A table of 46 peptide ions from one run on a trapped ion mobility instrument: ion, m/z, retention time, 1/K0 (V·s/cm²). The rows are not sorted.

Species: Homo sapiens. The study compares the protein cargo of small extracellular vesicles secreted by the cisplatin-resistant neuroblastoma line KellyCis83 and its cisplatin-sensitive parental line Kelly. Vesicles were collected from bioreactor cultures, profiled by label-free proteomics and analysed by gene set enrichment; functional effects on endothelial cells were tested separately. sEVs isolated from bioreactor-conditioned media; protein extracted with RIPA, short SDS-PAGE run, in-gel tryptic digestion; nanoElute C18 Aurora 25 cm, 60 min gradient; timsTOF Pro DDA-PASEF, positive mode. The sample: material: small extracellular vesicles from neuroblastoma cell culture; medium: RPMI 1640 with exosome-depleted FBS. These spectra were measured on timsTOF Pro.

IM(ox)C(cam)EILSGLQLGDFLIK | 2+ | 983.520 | 58.4 min | 1.166
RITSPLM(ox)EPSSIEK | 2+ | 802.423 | 22.0 min | 1.012
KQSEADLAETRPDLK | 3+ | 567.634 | 15.4 min | 0.852
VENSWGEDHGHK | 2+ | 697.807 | 9.2 min | 0.957
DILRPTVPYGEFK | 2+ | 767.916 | 34.5 min | 1.046
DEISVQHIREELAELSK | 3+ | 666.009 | 42.7 min | 0.882
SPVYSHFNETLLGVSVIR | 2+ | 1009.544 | 41.8 min | 1.186
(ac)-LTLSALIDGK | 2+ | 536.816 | 47.8 min | 0.870
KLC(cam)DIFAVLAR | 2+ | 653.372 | 44.5 min | 0.951
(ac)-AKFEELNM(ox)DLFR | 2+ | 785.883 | 37.7 min | 1.032
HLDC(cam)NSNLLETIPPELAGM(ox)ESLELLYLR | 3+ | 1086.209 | 57.6 min | 1.077
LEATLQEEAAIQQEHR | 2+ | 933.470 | 22.9 min | 1.206
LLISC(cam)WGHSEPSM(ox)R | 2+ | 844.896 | 26.0 min | 1.109
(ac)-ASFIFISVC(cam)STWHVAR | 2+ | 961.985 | 47.3 min | 1.251
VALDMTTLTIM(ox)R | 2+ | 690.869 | 38.4 min | 0.971
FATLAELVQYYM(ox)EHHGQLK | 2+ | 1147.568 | 45.9 min | 1.336
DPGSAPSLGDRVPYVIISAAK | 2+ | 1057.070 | 40.9 min | 1.259
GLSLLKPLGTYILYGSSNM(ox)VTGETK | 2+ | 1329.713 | 48.3 min | 1.357
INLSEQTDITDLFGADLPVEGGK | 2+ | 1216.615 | 53.0 min | 1.294
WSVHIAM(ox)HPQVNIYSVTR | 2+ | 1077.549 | 31.7 min | 1.218
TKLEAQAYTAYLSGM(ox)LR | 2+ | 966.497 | 34.9 min | 1.159
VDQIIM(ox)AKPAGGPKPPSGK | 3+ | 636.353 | 15.6 min | 0.902
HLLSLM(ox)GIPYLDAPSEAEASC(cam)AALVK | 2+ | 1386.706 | 47.9 min | 1.371
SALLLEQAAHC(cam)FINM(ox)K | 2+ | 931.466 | 41.2 min | 1.213
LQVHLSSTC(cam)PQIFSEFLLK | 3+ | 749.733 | 49.5 min | 0.915
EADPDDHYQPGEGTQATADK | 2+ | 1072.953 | 13.0 min | 1.131
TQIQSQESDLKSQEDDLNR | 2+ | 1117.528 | 19.8 min | 1.177
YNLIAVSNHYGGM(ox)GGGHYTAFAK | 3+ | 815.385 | 28.3 min | 1.048
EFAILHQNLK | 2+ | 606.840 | 26.4 min | 0.922
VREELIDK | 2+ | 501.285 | 12.2 min | 0.823
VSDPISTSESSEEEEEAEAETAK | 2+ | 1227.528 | 27.1 min | 1.217
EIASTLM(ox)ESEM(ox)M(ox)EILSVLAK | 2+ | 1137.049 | 50.6 min | 1.234
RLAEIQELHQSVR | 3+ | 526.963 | 17.8 min | 0.837
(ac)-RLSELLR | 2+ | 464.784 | 28.6 min | 0.833
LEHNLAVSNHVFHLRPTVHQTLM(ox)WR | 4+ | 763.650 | 28.4 min | 1.005
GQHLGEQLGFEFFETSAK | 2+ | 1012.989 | 41.7 min | 1.172
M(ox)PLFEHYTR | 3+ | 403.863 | 18.2 min | 0.741
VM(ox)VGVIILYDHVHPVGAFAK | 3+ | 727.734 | 40.8 min | 0.970
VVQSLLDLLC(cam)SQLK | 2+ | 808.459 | 56.6 min | 1.128
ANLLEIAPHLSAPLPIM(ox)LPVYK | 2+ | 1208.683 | 55.3 min | 1.368
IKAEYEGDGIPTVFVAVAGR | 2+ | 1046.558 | 41.4 min | 1.193
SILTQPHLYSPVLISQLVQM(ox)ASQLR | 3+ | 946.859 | 57.7 min | 1.026
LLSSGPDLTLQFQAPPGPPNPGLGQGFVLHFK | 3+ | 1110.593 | 52.9 min | 1.068
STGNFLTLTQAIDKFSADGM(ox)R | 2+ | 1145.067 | 46.6 min | 1.298
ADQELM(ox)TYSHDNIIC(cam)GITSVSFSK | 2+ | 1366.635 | 41.8 min | 1.311
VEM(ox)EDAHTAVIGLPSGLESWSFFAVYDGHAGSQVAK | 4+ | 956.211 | 52.3 min | 1.179